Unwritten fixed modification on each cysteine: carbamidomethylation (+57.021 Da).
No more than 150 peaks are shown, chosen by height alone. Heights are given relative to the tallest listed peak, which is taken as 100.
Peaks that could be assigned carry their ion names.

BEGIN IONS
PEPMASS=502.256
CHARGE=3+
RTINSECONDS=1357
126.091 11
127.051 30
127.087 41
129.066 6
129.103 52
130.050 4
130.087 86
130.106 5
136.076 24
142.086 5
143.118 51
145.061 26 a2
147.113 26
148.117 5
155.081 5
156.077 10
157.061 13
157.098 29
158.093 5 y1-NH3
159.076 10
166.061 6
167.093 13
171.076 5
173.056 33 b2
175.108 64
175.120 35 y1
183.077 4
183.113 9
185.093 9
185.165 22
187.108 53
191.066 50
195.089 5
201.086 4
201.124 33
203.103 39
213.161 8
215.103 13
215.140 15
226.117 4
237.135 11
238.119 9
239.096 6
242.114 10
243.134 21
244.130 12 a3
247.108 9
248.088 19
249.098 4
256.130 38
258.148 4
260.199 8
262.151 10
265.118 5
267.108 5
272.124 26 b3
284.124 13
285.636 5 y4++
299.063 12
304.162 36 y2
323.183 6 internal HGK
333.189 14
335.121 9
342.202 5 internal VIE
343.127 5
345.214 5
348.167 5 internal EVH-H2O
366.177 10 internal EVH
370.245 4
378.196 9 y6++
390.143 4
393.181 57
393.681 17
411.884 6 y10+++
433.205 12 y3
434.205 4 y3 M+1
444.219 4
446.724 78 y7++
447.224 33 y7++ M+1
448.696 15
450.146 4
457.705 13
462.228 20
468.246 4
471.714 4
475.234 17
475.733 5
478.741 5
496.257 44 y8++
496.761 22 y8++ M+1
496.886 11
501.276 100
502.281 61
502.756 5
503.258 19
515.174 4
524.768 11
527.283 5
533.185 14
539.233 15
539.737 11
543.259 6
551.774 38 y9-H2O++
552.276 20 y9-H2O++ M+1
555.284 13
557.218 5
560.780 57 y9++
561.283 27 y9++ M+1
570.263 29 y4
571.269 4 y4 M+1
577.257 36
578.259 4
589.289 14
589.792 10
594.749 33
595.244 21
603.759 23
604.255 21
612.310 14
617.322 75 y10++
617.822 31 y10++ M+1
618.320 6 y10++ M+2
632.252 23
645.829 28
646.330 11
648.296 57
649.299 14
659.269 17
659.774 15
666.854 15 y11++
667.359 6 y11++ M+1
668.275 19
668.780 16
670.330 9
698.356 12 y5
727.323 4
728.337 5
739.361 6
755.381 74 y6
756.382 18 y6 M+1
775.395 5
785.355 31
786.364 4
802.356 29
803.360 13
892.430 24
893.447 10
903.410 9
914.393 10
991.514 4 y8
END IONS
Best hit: GDVIEVHGKHEER
ID confidence: confident, 99%
Calculated mass: 1503.7430 Da
Intensity explained: 30%
Taxon: Homo sapiens
Measured neutral mass: 1503.746 Da
Termini: one end was not made by the enzyme
Order not shown by the fragments: G1-D2

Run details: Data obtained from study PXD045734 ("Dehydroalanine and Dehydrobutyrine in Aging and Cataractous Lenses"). Organism(s): Homo sapiens. Protein cleavage by trypsin. The instrument in this experiment was Q Exactive; ions were fragmented by HCD.